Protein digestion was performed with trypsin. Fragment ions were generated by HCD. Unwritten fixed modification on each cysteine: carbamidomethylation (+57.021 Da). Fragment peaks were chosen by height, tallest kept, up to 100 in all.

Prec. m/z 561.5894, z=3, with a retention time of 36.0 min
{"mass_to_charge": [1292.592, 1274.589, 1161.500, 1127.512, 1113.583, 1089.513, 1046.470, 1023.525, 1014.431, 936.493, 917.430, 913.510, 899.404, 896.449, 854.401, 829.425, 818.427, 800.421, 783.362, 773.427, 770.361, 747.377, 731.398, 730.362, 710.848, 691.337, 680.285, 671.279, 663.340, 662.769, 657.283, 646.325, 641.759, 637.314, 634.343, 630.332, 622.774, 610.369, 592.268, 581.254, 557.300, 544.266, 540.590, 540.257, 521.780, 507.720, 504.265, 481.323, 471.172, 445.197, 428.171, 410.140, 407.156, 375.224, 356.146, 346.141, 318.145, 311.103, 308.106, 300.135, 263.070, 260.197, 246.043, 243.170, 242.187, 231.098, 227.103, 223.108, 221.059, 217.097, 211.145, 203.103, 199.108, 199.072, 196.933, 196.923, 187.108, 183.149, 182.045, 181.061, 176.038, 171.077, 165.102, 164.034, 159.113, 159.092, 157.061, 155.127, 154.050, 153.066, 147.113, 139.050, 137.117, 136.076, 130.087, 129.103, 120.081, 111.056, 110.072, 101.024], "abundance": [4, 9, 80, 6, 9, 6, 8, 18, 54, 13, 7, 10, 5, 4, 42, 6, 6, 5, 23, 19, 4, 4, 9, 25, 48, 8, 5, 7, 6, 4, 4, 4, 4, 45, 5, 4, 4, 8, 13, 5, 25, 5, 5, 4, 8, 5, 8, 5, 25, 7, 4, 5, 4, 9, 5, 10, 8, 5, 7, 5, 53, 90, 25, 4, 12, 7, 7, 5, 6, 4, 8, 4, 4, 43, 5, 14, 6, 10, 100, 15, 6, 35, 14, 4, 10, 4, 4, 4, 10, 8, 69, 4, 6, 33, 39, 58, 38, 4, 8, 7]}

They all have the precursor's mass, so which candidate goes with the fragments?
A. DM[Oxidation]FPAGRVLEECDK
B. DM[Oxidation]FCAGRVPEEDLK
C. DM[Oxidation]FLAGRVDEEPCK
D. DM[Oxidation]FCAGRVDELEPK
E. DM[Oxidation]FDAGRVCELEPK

B (DM[Oxidation]FCAGRVPEEDLK). The b and y ions that match come to 5 for A, 13 for B, 6 for C, 11 for D and 6 for E.

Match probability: 0.99
Interpreted peaks: y2 260.197, y1 147.113, y1-H2O 129.103, b2 263.070, y12^2 710.848, y11^2 637.314, b2-CH4SO 199.072, y1-NH3 130.087, imm. F 120.081, int(PEED) 471.172, y6 730.362, y10^2 557.300, y2-H2O 242.187, b3-CH4SO 346.141, y10 1113.583, y3 375.224, y4 504.265, y9^2 521.780, int(CAGR) 445.197, y7 829.425, b3 410.140, precursor-CH4SO^3+i 540.590, int(PEE) 356.146, precursor-CH4SO^3 540.257, y2-NH3 243.170